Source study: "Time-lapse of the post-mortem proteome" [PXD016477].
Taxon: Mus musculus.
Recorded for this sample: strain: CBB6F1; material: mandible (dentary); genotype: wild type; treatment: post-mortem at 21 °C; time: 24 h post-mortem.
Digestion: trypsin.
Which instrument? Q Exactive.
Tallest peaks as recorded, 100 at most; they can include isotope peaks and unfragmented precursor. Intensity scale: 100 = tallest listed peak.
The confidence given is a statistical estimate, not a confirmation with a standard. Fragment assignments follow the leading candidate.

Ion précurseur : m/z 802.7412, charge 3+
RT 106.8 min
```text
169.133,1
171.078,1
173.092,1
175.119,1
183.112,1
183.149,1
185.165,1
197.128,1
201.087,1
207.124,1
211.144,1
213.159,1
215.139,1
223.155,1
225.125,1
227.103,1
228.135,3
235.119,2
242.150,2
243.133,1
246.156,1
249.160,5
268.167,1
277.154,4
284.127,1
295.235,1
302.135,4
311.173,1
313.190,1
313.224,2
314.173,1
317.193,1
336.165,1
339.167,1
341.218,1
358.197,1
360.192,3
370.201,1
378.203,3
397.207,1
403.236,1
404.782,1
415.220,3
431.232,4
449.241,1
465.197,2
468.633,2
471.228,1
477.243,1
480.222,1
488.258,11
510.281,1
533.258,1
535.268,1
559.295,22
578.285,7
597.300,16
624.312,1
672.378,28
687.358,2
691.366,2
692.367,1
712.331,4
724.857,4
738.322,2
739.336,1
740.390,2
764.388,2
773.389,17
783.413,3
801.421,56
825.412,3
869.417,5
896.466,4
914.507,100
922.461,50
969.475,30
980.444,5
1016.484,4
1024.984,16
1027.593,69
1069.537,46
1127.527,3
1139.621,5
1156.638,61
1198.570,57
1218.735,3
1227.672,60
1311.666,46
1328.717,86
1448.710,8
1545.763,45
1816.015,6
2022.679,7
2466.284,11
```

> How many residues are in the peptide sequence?
The peptide has 22 residues.

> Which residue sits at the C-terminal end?
Arginine (R)

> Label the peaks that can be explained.
175.119,y1
228.135,b3
242.150,internal-GAL
313.190,internal-ALQ
313.224,a4
336.165,internal-TPH
341.218,b4
477.243,internal-PHLE
535.268,y9 2+
597.300,y5
624.312,internal-PHLEF
712.331,y6
724.857,y12 2+
764.388,y13-H2O 2+
773.389,y13 2+
825.412,y7
896.466,b17-H2O 2+
922.461,y8
969.475,y17 2+
1024.984,y18-NH3 2+
1069.537,y9
1198.570,y10
1311.666,y11
1448.710,y12
1545.763,y13

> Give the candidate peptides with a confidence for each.
#1 VGALQFGSTPHLEFPLDSFSTR	confident